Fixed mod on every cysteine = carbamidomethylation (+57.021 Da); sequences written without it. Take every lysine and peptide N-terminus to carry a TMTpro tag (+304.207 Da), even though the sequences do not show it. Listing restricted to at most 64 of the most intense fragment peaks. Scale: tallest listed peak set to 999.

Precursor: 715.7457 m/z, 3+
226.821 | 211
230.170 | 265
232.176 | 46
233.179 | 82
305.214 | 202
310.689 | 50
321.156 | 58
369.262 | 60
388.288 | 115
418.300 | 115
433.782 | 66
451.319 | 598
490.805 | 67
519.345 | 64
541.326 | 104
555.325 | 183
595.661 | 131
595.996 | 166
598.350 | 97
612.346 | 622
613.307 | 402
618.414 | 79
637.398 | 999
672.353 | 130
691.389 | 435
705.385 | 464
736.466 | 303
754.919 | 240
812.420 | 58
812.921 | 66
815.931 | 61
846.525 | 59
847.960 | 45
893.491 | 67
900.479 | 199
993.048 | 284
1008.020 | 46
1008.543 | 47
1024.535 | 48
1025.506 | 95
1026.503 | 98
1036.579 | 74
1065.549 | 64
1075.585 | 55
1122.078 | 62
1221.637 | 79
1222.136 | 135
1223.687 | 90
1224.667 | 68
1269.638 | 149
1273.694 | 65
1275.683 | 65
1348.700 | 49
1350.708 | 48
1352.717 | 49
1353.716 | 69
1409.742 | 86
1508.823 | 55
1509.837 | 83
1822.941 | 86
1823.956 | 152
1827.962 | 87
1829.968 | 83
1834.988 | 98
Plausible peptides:
1. KENENWVWK [secure]
Modified residues: only the fixed ones | Elemental formula: C81[13C]21H156N18[15N]6O25 | Calculated mass: 2144.2200 Da | Mass error: -2.2 ppm | Intensity explained: 45% | Cleavages seen: 8 of 8 | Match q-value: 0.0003 | From protein: Prolyl oligopeptidase family protein (Bd3466, Q6MHS4) | Location: 133-141 | Measured neutral mass: 2144.215 Da | Residues the ladder does not order: none
Peak identities:
226.821 | 211 "n/a"
230.170 | 265 "n/a"
232.176 | 46 "n/a"
233.179 | 82 "n/a"
305.214 | 202 "intact tag"
310.689 | 50 "y2-NH3++"
321.156 | 58 "n/a"
369.262 | 60 "b1++"
388.288 | 115 "n/a"
418.300 | 115 "n/a"
433.782 | 66 "b2++"
451.319 | 598 "y1"
490.805 | 67 "b3++"
519.345 | 64 "n/a"
541.326 | 104 "n/a"
555.325 | 183 "b4++"
595.661 | 131 "n/a"
595.996 | 166 "n/a"
598.350 | 97 "n/a"
612.346 | 622 "b5++"
613.307 | 402 "n/a"
618.414 | 79 "n/a"
637.398 | 999 "y2"
672.353 | 130 "n/a"
691.389 | 435 "n/a"
705.385 | 464 "b6++"
736.466 | 303 "y3"
754.919 | 240 "b7++"
812.420 | 58 "n/a"
812.921 | 66 "n/a"
815.931 | 61 "n/a"
846.525 | 59 "n/a"
847.960 | 45 "b8++"
893.491 | 67 "n/a"
900.479 | 199 "n/a"
993.048 | 284 "n/a"
1008.020 | 46 "n/a"
1008.543 | 47 "n/a"
1024.535 | 48 "n/a"
1025.506 | 95 "n/a"
1026.503 | 98 "n/a"
1036.579 | 74 "y5"
1065.549 | 64 "n/a"
1075.585 | 55 "n/a"
1122.078 | 62 "n/a"
1221.637 | 79 "n/a"
1222.136 | 135 "n/a"
1223.687 | 90 "b5"
1224.667 | 68 "n/a"
1269.638 | 149 "n/a"
1273.694 | 65 "n/a"
1275.683 | 65 "n/a"
1348.700 | 49 "n/a"
1350.708 | 48 "n/a"
1352.717 | 49 "n/a"
1353.716 | 69 "n/a"
1409.742 | 86 "n/a"
1508.823 | 55 "b7"
1509.837 | 83 "b7 isotope"
1822.941 | 86 "n/a"
1823.956 | 152 "n/a"
1827.962 | 87 "n/a"
1829.968 | 83 "n/a"
1834.988 | 98 "n/a"

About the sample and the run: Sample: Bdellovibrio bacteriovorus HD100. The sample: strain: HD100 and K-12 MG1655; material: cell pellet; genotype: wild type; medium: Ca/HEPES buffer. Digestion enzyme: trypsin. The spectra were recorded on Orbitrap Fusion Lumos.